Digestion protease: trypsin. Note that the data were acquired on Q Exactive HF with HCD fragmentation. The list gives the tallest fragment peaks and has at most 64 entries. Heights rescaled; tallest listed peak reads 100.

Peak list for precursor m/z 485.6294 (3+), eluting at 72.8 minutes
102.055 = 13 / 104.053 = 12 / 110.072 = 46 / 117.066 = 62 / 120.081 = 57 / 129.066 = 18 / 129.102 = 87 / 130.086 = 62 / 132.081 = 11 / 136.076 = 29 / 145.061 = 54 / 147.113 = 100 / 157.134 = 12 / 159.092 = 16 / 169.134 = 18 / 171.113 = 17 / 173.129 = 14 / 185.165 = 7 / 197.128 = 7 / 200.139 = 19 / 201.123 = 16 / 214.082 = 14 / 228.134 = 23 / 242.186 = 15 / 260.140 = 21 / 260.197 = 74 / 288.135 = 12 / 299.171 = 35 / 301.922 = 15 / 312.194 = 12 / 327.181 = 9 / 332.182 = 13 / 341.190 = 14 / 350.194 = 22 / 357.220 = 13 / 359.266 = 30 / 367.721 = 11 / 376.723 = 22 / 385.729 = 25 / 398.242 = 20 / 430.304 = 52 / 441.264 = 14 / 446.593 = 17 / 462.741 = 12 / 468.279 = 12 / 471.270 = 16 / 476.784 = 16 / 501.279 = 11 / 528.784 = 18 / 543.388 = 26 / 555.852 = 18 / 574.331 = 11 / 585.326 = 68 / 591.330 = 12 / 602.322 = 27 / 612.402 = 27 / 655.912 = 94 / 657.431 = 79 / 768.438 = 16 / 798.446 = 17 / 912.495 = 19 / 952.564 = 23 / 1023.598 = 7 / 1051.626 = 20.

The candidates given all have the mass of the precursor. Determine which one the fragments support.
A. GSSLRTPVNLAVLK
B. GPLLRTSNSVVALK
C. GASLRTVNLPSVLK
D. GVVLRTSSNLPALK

A, that is, GSSLRTPVNLAVLK.

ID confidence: high, 99%
Matched peaks: 117.066: a2+, 129.102: y1-H2O+, 130.086: y1-NH3+, 145.061: b2+, 147.113: y1+, 169.134: internal PV-CO, 171.113: internal AV, 173.129: internal SL-CO, 197.128: internal PV, 200.139: internal NL-CO, 201.123: internal SL, 214.082: b3-H2O+, 228.134: internal NL, 242.186: y2-H2O+, 260.197: y2+, 299.171: internal NLA, 341.190: b7-H2O++, 350.194: b7++, 359.266: y3+, 398.242: internal VNLA, 430.304: y4+, 501.279: b5+, 543.388: y5+, 555.852: y10++, 574.331: a6+, 602.322: b6+, 612.402: y11++, 655.912: y12++, 657.431: y6+, 798.446: b8+, 912.495: b9+